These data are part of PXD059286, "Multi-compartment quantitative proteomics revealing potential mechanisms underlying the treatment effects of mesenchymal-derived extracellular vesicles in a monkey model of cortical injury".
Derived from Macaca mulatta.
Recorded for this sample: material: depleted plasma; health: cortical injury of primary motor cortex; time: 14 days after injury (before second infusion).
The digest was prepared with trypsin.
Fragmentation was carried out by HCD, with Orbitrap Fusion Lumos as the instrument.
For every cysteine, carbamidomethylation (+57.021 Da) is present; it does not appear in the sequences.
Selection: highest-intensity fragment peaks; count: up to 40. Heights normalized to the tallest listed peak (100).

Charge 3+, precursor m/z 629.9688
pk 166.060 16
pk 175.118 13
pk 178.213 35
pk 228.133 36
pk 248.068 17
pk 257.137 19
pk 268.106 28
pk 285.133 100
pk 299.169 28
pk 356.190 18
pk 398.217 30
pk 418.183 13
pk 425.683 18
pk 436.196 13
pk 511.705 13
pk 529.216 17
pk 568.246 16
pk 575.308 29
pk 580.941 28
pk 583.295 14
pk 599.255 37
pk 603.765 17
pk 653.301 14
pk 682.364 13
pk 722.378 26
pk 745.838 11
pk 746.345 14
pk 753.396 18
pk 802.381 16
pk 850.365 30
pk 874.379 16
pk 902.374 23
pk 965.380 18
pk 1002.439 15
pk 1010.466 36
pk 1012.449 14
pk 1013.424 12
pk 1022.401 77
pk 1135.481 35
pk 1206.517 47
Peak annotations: [(175.118, "y1"), (228.133, "LN internal"), (257.137, "a2"), (285.133, "b2"), (299.169, "LNA internal"), (356.190, "NAVA internal"), (398.217, "b3"), (418.183, "y3-H2O"), (425.683, "y7²⁺"), (436.196, "y3"), (511.705, "y9²⁺"), (568.246, "y10²⁺"), (580.941, "y16³⁺"), (583.295, "b5"), (599.255, "y4"), (603.765, "y11²⁺"), (653.301, "y12²⁺"), (682.364, "b6"), (745.838, "y14²⁺"), (746.345, "y14²⁺ isotope"), (753.396, "b7"), (802.381, "y15²⁺"), (850.365, "y7"), (965.380, "y8"), (1022.401, "y9"), (1135.481, "y10"), (1206.517, "y11")]
Candidate sequences: {"FHLNAVALGDGGHYTCR": "99%"}
Mods: only the fixed ones
Error: -0.0 ppm
Share of listed intensity explained: 71%
Bonds covered: 12 of 16
Termini: one end was not made by the enzyme